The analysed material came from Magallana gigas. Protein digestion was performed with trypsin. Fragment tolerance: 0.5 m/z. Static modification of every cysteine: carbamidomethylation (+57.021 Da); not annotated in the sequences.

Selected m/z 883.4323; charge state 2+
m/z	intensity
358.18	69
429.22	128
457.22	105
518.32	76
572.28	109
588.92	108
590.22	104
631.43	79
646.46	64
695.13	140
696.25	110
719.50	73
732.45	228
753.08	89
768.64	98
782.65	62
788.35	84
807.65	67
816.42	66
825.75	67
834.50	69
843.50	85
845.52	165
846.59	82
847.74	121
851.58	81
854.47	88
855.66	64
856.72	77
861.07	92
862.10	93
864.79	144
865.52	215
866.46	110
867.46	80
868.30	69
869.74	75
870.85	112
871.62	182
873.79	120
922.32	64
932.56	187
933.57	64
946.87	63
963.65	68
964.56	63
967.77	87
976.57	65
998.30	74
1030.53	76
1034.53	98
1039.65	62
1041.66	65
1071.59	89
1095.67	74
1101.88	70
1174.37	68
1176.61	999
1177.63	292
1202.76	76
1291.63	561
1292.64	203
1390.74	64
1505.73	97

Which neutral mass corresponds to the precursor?
It comes to 1764.850 Da, via (m/z − 1.00728) × 2.

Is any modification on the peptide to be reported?
Negative.

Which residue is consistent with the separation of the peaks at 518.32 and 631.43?
The gap comes to 113.11. The residue that fits is leucine or isoleucine (L/I), residue mass 113.08.

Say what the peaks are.
518.32 y4, 631.43 y5, 732.45 y6, 845.52 y7, 932.56 y8, 1176.61 y10, 588.92 y10++, 1291.63 y11, 646.46 y11++, 1390.74 y12, 1505.73 y13, 590.22 b5, 834.50 b7, 1034.53 b9, 358.18 b3-H2O, 457.22 b4-H2O, 572.28 b5-H2O, 816.42 b7-H2O, 846.59 y7 iso1, 933.57 y8 iso1, 1177.63 y10 iso1, 1292.64 y11 iso1

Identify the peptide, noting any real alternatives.
EMDVDPFSLTLLEEK
Conf.: secure, 99%

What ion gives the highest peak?
m/z 1176.61 is assigned as y10, that is, the last 10 residues (PFSLTLLEEK), charge 1+.